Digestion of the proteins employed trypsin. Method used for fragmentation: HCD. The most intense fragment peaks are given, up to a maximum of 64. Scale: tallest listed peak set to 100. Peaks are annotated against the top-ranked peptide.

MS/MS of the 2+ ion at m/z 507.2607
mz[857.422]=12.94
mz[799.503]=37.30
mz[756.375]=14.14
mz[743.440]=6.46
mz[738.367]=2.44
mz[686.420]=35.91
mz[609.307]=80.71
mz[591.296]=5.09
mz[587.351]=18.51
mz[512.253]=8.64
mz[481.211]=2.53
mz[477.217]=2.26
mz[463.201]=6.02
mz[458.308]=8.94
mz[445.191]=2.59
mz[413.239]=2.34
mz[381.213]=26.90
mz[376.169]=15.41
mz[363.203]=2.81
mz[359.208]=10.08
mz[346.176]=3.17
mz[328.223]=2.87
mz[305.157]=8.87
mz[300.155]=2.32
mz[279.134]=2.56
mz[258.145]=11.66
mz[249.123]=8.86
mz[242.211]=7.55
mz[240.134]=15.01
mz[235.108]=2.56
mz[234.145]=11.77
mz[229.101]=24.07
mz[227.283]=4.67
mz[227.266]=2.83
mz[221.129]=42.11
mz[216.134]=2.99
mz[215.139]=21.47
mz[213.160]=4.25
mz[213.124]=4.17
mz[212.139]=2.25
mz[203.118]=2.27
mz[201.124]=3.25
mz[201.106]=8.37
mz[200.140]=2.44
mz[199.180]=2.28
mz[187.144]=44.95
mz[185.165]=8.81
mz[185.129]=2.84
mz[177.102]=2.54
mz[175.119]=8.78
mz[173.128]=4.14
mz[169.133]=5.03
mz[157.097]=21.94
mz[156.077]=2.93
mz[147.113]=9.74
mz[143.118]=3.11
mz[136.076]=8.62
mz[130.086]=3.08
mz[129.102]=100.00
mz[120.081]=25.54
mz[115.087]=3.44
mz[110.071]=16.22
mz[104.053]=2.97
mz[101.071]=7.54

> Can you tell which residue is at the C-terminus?
Residue: lysine (K).

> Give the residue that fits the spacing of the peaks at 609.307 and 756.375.
A difference of 147.068 is observed; it matches phenylalanine (F), residue mass 147.068.

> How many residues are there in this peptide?
Peptide length = 9 residues.

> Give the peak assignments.
immonium M (104.053); immonium F (120.081); a2 (129.102); y1-NH3 (130.086); y1 (147.113); b2 (157.097); internal-VT-CO (173.128); internal-PM-CO (201.106); internal-VT (201.124); y2-H2O (216.134); internal-TF-CO (221.129); internal-PM (229.101); y2 (234.145); internal-FS (235.108); b3-H2O (240.134); internal-TF (249.123); b3 (258.145); y5^2 (305.157); internal-TFP (346.176); y3-H2O (363.203); internal-FPM (376.169); y3 (381.213); internal-PMFS (463.201); internal-TFPM (477.217); y4 (512.253); y5-H2O (591.296); y5 (609.307); y6-H2O (738.367); y6 (756.375); y7 (857.422)

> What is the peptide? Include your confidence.
GVTFPMFSK
Confidence in the match: almost certain, 99%

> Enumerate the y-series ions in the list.
y1, y2, y3, y4, y5, y6 and y7.

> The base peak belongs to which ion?
At m/z 129.102: a2, corresponding to the first 2 residues (GV), charge 1+, minus CO.

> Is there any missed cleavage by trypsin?
None present.